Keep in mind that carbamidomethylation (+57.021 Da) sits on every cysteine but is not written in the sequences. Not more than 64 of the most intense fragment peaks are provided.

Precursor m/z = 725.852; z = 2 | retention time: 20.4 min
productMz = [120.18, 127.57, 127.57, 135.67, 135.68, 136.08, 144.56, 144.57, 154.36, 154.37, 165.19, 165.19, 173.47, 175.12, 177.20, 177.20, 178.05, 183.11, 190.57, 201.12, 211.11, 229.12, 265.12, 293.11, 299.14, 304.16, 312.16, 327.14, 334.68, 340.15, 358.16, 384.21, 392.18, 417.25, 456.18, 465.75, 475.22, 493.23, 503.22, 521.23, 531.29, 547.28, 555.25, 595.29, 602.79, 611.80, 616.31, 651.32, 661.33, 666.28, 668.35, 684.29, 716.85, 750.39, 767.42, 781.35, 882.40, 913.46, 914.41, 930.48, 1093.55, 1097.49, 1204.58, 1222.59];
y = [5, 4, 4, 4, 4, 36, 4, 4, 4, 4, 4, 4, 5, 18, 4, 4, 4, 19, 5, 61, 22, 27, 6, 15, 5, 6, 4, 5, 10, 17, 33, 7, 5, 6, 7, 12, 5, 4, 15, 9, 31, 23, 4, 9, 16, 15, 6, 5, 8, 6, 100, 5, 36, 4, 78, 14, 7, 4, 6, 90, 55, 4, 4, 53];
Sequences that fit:
1. EVEYYVHNLER, probability 0.99
Modifications: none
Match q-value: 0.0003
Measured neutral mass: 1449.689 Da
Peaks accounted for: immonium Y at 136.08, y1 at 175.12, a2 at 201.12, b2-H2O at 211.11, b2 at 229.12, internal-EY-CO at 265.12, internal-EY at 293.11, internal-YY-CO at 299.14, y2 at 304.16, internal-YY at 327.14, y5++ at 334.68, b3-H2O at 340.15, b3 at 358.16, y6++ at 384.21, internal-VEY at 392.18, y3 at 417.25, internal-EYY at 456.18, y7++ at 465.75, a4 at 493.23, b4-H2O at 503.22, b4 at 521.23, y4 at 531.29, y8++ at 547.28, internal-VEYY at 555.25, y9-H2O++ at 602.79, y9++ at 611.80, y5-NH3 at 651.32, y10++ at 661.33, b5-H2O at 666.28, y5 at 668.35, b5 at 684.29, p-H2O++ at 716.85, y6-NH3 at 750.39, y6 at 767.42, y7-NH3 at 913.46, y7 at 930.48, y8 at 1093.55, y9-H2O at 1204.58, y9 at 1222.59
Probably co-isolated: IGAYHDGEAYGGTTGESGEFR [z=3] - y5 at 595.29, y7 at 781.35, y8 at 882.40, b9 at 914.41, y11 at 1097.49

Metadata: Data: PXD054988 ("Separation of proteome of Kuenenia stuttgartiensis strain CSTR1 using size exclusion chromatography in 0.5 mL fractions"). Material from Candidatus Kuenenia stuttgartensis was analysed. Conditions of this sample: run type: fraction series; strain: CSTR1; material: cell extract; extract: size exclusion fraction F3 (0.5 mL); fraction: F3. Proteolytic enzyme: trypsin. Which instrument and fragmentation? Orbitrap Fusion and HCD.